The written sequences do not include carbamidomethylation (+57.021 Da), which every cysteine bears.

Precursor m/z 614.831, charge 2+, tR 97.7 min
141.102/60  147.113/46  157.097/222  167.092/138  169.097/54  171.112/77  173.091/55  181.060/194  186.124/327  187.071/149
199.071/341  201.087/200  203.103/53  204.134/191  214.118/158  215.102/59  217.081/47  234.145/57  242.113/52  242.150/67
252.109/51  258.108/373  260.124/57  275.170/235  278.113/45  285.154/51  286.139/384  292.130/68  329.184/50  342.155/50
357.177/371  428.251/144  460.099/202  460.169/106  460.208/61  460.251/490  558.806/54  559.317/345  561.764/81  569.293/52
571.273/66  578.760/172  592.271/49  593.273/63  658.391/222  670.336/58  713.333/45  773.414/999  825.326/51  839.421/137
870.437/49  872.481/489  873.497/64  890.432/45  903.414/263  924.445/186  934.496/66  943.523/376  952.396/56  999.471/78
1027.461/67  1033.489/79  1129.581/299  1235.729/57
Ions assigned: 147.113 (y1+ +K) | 204.134 (y2+ +G) | 275.170 (y3+ +A) | 460.251 (y5+ +GQ) | 559.317 (y6+ +V) | 658.391 (y7+ +V) | 773.414 (y8+ +D) | 872.481 (y9+ +V) | 943.523 (y10+ +A) | 1129.581 (y12+ +GQ(+0.98)) | 157.097 (b2+ +VG) | 286.139 (b3+ +Q(+0.98)) | 357.177 (b4+ +A) | 571.273 (b6+ +VD) | 670.336 (b7+ +V) | 186.124 (y2-H2O+) | 329.184 (a4+) | 171.112 (internal-AV) | 173.091 (internal-Q(+0.98)A-CO) | 187.071 (internal-GQ(+0.98)) | 201.087 (internal-Q(+0.98)A) | 215.102 (internal-VD) | 258.108 (internal-GQ(+0.98)A) | 285.154 (internal-VGQ)
Potential peptides:
1. VGQ(+0.98)AVDVVGQAGK	near certain
Chemical formula: C52H89N15O19; Intensity explained: 62%; Protein: 26S proteasome non-ATPase regulatory subunit 2 (PSMD2, Q13200); Location: 846-858; Precursor neutral mass: 1227.647 Da; Stretches of unproven order: G9-Q10

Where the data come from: Organism(s): Homo sapiens. Sample conditions: strain: U2OS; material: whole cell lysate; method: SILAC (light vs heavy arginine), Q Exactive Top10 DDA. The digest was prepared with trypsin. Fragmented by HCD.